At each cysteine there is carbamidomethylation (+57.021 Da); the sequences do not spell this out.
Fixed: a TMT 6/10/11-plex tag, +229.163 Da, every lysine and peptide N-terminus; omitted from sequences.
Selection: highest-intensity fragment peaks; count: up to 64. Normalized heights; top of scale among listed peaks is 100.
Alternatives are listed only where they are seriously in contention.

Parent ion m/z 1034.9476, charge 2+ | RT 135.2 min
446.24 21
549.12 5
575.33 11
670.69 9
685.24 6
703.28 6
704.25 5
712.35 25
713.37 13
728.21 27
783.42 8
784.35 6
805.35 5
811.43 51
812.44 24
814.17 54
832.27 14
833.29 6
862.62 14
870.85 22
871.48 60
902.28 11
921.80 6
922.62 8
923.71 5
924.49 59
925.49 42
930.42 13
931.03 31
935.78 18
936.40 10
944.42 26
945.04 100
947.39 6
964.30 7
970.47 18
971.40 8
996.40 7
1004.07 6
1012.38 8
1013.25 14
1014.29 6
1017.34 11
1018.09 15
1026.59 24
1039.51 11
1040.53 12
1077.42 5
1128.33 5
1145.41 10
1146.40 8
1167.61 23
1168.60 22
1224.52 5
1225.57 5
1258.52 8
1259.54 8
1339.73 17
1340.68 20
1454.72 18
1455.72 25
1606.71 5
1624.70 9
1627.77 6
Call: TDEHVIDQGDDGDNFY
Probability: 99%
Theoretical neutral mass: 2067.8860 Da | Bond coverage: 13 of 15 | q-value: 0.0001 | Source protein: cAMP-dependent protein kinase type II-alpha regulatory subunit (Prkar2a, P12368) | Observed mass: 2067.881 Da | Termini: one end was not made by the enzyme
What each peak is:
* 902.28 = y8
* 1145.41 = y10 +DQ
* 1258.52 = y11 +I
* 446.24 = b2 +TD
* 575.33 = b3 +E
* 712.35 = b4 +H
* 811.43 = b5 +V
* 924.49 = b6 +I
* 1039.51 = b7 +D
* 1167.61 = b8 +Q
* 1224.52 = b9 +G
* 1339.73 = b10 +D
* 1454.72 = b11 +D
* 814.17 = b13++ +GD
* 870.85 = b14++ +N
* 944.42 = b15++ +F
* 1012.38 = y9-H2O
* 1128.33 = y10-NH3
* 1606.71 = y14-NH3
* 783.42 = a5
* 713.37 = b4 M+1
* 812.44 = b5 M+1
* 925.49 = b6 M+1
* 1146.40 = y10 M+1
* 1259.54 = y11 M+1

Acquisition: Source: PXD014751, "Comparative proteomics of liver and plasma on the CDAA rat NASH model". The sample was obtained from Rattus norvegicus. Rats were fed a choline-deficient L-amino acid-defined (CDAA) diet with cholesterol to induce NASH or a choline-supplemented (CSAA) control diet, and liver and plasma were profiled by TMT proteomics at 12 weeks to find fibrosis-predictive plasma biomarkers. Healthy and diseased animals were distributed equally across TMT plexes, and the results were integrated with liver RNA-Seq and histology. Conditions of this sample: strain: Han Wistar (RjHan:WI); time: 12 weeks on diet; diet: CDAA and CSAA animals mixed in one TMT plex. The digestion used trypsin. The spectra come from Orbitrap Fusion Lumos, and fragmentation was by CID. Fragment m/z values are accurate only to about 0.5.